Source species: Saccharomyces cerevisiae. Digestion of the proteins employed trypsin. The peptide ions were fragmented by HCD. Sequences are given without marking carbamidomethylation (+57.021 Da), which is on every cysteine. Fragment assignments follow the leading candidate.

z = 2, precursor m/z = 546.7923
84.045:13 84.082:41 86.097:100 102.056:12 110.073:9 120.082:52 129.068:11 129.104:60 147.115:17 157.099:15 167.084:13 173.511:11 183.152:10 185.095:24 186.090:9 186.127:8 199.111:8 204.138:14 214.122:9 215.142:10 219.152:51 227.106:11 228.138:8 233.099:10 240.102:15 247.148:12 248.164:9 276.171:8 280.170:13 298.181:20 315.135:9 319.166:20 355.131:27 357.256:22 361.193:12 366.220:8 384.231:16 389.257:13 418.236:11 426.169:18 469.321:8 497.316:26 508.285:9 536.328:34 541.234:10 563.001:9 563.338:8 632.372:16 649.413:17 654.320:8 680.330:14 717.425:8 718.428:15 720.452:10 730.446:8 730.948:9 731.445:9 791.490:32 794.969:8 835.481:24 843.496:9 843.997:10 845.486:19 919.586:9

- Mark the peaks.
  y2	276.171
y3	389.257
y4	536.328
y5	649.413
y6	720.452
y7	835.481
b2-H2O	240.102
b3-H2O	355.131
b4-H2O	426.169
a1	102.056
int. QDA	315.135
imm(E-H2O)	84.045
imm(L/I)	86.097
imm(F)	120.082

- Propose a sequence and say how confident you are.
    EQDALFITR 99%

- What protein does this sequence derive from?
  26S proteasome regulatory subunit RPN1 (RPN1, P38764), residues 841 to 849.